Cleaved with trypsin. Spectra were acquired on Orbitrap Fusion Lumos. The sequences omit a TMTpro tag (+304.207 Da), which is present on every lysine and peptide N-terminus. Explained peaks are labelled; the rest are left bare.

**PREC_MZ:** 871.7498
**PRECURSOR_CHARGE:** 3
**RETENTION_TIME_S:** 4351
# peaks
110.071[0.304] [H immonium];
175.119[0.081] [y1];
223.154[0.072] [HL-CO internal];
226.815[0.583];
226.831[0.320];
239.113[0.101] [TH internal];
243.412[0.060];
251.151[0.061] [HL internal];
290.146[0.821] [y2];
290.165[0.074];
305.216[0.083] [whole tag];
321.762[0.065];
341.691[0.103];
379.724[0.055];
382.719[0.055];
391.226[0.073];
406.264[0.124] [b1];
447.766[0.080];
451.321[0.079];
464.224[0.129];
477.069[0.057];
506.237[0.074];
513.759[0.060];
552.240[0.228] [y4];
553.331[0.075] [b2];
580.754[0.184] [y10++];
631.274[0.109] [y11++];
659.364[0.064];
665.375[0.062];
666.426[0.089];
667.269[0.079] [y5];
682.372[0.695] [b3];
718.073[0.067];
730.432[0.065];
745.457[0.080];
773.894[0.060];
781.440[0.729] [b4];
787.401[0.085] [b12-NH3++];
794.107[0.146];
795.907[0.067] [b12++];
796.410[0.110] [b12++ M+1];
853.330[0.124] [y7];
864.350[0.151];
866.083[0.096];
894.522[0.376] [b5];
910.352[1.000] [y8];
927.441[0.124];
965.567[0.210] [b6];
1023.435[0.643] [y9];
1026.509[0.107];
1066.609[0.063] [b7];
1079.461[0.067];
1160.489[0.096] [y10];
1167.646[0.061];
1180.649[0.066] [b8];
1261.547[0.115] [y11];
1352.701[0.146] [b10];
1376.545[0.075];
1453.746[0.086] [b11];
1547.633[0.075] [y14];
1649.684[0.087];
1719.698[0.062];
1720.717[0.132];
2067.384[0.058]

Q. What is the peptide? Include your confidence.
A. TFEVLATNGDTHLGGEDFDS[+27.9949]R
Match probability: 0.90

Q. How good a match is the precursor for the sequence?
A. Against the calculated m/z of 871.7511, the error is -1.5 ppm.

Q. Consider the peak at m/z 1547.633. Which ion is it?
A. At m/z 1547.633 the ion is y14, which denotes the last 14 residues (NGDTHLGGEDFDSR), charge 1+.

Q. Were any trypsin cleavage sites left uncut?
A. It has none.